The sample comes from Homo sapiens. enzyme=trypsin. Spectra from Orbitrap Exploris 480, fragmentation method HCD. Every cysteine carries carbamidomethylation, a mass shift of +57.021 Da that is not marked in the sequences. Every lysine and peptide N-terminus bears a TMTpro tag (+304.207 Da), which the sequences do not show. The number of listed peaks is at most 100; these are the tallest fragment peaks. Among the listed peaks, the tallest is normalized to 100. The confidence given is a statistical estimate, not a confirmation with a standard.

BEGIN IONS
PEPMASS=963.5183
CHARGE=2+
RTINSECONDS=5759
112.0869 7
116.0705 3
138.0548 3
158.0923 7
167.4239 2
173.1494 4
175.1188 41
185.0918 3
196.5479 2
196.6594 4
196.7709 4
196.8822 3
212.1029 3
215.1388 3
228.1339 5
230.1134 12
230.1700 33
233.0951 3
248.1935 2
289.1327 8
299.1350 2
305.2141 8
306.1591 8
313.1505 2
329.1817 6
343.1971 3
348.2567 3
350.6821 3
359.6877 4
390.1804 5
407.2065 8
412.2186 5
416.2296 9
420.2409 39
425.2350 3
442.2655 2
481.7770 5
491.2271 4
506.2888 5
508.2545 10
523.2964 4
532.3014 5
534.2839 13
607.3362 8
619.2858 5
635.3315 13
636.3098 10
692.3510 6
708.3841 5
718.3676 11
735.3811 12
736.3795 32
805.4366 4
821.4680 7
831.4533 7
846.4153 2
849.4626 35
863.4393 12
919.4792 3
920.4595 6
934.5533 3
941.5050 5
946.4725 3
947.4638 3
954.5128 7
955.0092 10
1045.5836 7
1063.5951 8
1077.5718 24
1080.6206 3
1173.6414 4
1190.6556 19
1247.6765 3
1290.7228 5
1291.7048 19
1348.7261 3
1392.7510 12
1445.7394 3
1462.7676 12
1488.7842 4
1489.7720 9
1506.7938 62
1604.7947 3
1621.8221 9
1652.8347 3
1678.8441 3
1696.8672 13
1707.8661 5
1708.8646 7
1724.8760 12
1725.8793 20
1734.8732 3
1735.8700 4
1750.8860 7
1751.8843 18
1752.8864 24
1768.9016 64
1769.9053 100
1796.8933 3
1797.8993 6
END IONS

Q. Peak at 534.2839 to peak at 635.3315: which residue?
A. The gap is 101.0476, which matches threonine (T), residue mass 101.0477.

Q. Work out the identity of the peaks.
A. 112.0869 (Imm-R-NH3), 158.0923 (y1-NH3+), 175.1188 (y1+), 212.1029 (internal-TQ-H2O), 215.1388 (internal-TL), 228.1339 (internal-QV), 230.1134 (internal-TQ), 233.0951 (internal-TM), 289.1327 (y2-NH3+), 305.2141 (tag ion), 306.1591 (y2+), 329.1817 (internal-TQV), 343.1971 (internal-LTQ), 390.1804 (y3-NH3+), 407.2065 (y3+), 420.2409 (b1+), 442.2655 (internal-LTQV), 491.2271 (y4-NH3+), 506.2888 (a2+), 508.2545 (y4+), 534.2839 (b2+), 607.3362 (a3+), 619.2858 (y5-NH3+), 635.3315 (b3+), 636.3098 (y5+), 708.3841 (a4+), 718.3676 (b4-H2O+), 735.3811 (y6+), 736.3795 (b4+), 821.4680 (a5+), 831.4533 (b5-H2O+), 846.4153 (y7-NH3+), 849.4626 (b5+), 863.4393 (y7+), 946.4725 (y8-H2O+), 947.4638 (y8-NH3+), 954.5128 (precursor-H2O++), 955.0092 (precursor-NH3++), 1045.5836 (b7-H2O+), 1063.5951 (b7+), 1077.5718 (y9+), 1173.6414 (b8-H2O+), 1190.6556 (y10+), 1290.7228 (b9+), 1291.7048 (y11+), 1392.7510 (y12+), 1488.7842 (y13-H2O+), 1489.7720 (y13-NH3+), 1506.7938 (y13+)

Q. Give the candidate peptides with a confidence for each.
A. DNTTLLTQVQTTMR [0.99]

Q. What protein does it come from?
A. Dynactin subunit 2 (DCTN2, Q13561), residues 366 to 379.

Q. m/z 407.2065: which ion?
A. m/z 407.2065 is labelled y3+, which refers to the last 3 residues (TMR), charge 1+.